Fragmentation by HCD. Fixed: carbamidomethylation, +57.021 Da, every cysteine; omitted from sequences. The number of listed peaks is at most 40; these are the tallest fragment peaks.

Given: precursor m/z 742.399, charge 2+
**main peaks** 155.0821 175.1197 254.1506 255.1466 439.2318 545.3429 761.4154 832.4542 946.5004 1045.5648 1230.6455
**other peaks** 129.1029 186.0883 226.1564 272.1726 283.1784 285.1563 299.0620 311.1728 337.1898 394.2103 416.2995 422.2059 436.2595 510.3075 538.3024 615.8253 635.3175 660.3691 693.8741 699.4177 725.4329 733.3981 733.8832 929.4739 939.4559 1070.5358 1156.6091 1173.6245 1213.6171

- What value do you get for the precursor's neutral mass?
  1482.783 Da = 2 × (m/z − 1.00728).

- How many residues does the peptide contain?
  The peptide is 14 residues long.

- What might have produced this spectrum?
  PGVGQVNATDEIKR (confidence 0.99)

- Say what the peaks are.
  155.0821 → b2
175.1197 → y1
186.0883 → int. GQ
226.1564 → a3
254.1506 → b3
283.1784 → a4
285.1563 → int. VGQ
311.1728 → b4
416.2995 → y3
422.2059 → b5-NH3
439.2318 → b5
510.3075 → a6
538.3024 → b6
545.3429 → y4
615.8253 → y11++
635.3175 → b7-NH3
660.3691 → y5
693.8741 → y13++
733.3981 → precursor-H2O++
733.8832 → precursor-NH3++
761.4154 → y6
832.4542 → y7
929.4739 → y8-NH3
939.4559 → b10
946.5004 → y8
1045.5648 → y9
1156.6091 → y10-NH3
1173.6245 → y10
1213.6171 → y11-NH3
1230.6455 → y11